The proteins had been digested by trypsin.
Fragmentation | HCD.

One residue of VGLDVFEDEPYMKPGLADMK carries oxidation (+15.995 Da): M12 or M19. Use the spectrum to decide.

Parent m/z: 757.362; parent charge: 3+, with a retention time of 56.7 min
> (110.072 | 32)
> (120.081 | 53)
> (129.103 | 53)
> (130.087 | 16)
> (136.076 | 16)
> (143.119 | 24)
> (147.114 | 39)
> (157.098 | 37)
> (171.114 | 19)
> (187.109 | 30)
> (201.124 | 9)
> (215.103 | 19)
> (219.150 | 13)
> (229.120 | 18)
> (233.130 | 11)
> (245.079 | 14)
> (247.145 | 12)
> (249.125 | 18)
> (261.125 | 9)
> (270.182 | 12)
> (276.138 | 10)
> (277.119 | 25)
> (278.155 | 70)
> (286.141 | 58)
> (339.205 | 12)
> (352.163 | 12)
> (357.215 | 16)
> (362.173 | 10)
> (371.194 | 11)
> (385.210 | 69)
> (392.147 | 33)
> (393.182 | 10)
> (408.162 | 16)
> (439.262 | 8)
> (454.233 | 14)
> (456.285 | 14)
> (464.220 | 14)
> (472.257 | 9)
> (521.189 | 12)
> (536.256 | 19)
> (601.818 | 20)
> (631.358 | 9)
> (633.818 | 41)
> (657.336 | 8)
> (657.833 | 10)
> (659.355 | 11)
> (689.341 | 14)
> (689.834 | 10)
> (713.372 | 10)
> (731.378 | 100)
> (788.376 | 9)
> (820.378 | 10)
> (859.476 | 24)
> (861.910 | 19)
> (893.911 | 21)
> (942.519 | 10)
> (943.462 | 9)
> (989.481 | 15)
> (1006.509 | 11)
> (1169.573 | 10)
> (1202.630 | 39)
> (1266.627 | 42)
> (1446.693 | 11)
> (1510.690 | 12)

With the modification at M12, the peptide reads VGLDVFEDEPYM[Oxidation]KPGLADMK. y2 at 278.155, y7 at 731.378 and y8 at 859.476 can be explained by M12 but not by M19.

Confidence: almost certain, 99%
Fragment ions: 147.114 [y1]; 278.155 [y2]; 393.182 [y3]; 464.220 [y4]; 731.378 [y7]; 859.476 [y8]; 1006.509 [y9]; 1169.573 [y10]; 1266.627 [y11]; 633.818 [y11^2+]; 1510.690 [y13]; 820.378 [y14^2+]; 893.911 [y15^2+]; 157.098 [b2]; 270.182 [b3]; 385.210 [b4]; 130.087 [y1-NH3]; 261.125 [y2-NH3]; 713.372 [y7-H2O]; 942.519 [y9-CH4SO]; 989.481 [y9-NH3]; 1202.630 [y11-CH4SO]; 601.818 [y11-CH4SO^2+]; 689.341 [y12-H2O^2+]; 1446.693 [y13-CH4SO]; 788.376 [y14-CH4SO^2+]; 861.910 [y15-CH4SO^2+]; 129.103 [a2]; 357.215 [a4]; 143.119 [GL-CO internal]; 171.114 [GL internal]; 187.109 [DV-CO internal]; 201.124 [LD-CO internal]; 215.103 [DV internal]; 219.150 [VF-CO internal]; 229.120 [LD internal]; 245.079 [ED internal]; 247.145 [VF internal]; 249.125 [FE-CO internal]; 276.138 [M[Oxidation]K internal]; 277.119 [FE internal]; 286.141 [GLD internal]; 339.205 [PGLA internal]; 362.173 [DVF internal]; 392.147 [FED internal]; 408.162 [PYM[Oxidation] internal]; 454.233 [PGLAD internal]; 521.189 [FEDE internal]; 536.256 [PYM[Oxidation]K internal]; 120.081 [immonium F]; 136.076 [immonium Y]